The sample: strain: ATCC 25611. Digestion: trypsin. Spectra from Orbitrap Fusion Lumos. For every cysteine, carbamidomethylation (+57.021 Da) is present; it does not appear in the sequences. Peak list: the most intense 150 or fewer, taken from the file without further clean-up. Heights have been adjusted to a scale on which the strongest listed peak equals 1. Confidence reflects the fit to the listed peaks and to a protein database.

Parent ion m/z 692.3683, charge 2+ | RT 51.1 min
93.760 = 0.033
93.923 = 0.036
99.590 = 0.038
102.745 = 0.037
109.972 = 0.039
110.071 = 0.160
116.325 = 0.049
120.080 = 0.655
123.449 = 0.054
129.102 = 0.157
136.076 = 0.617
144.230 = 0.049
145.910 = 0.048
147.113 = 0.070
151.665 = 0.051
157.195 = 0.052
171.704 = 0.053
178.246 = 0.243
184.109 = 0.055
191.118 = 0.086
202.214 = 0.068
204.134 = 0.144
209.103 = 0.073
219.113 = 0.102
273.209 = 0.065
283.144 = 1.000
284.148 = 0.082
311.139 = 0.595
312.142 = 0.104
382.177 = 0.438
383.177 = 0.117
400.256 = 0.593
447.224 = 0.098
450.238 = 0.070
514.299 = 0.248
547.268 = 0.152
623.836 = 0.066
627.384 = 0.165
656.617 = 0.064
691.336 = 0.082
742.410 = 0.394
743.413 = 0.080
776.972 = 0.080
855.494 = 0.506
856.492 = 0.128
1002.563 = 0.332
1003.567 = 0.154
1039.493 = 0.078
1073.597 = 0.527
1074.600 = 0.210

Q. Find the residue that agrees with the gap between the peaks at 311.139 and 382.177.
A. Observed 71.038, residue mass 71.037, matched to alanine (A).

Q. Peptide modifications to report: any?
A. No, none.

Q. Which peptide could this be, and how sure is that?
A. FYAFLDINPVGK
Certainty: 0.99

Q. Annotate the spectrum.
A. y1+ = 147.113, y2+ = 204.134, y4+ = 400.256, y5+ = 514.299, y6+ = 627.384, y7+ = 742.410, y8+ = 855.494, y9+ = 1002.563, y10+ = 1073.597, b2+ = 311.139, b3+ = 382.177, y1-H2O+ = 129.102, a2+ = 283.144, int AF-CO = 191.118, int AF = 219.113, int AFLD = 447.224, immonium F = 120.080, immonium Y = 136.076, a2+ isotope = 284.148, b2+ isotope = 312.142, b3+ isotope = 383.177, y7+ isotope = 743.413, y8+ isotope = 856.492, y9+ isotope = 1003.567, y10+ isotope = 1074.600

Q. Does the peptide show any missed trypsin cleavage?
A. There are none.

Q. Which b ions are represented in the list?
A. b2 and b3.

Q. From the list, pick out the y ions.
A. y1, y2, y4, y5, y6, y7, y8, y9 and y10.